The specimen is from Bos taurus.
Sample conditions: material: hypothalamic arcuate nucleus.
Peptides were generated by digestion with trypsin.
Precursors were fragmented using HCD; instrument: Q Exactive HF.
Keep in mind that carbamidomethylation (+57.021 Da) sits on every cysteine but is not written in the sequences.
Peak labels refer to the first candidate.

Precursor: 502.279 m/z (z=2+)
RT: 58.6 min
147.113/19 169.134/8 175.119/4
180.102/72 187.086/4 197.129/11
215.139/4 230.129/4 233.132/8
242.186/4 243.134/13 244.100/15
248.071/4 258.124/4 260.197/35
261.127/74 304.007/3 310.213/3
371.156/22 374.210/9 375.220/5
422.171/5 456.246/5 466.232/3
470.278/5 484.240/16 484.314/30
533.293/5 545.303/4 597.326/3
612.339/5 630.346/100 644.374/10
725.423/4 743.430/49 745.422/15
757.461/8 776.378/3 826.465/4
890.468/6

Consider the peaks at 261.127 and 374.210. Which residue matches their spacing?
Gap 113.083: leucine or isoleucine (L/I), residue mass 113.084.

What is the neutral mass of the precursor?
Applying (m/z − 1.00728) × 2 yields 1002.543 Da.

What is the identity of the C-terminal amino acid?
Lysine, K.

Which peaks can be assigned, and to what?
y1+ 147.113
y2+ 260.197
y3+ 375.220
y5+ 533.293
y6+ 630.346
y7+ 743.430
y8+ 890.468
b2+ 261.127
b3+ 374.210
y2-H2O+ 242.186
y6-H2O+ 612.339
y7-H2O+ 725.423
y8-CH4SO+ 826.465
b2-CH4SO+ 197.129
b3-CH4SO+ 310.213
a2+ 233.132
precursor-CH4SO++ 470.278
PSAD internal 371.156
PSADL internal 484.240

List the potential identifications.
- LM[+15.9949]IPSADLK, 99%

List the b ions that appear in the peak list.
b2 and b3.

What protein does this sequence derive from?
Transporter (SLC6A11, E1BPI1), residues 585 to 593.

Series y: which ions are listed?
y1, y2, y3, y5, y6, y7 and y8.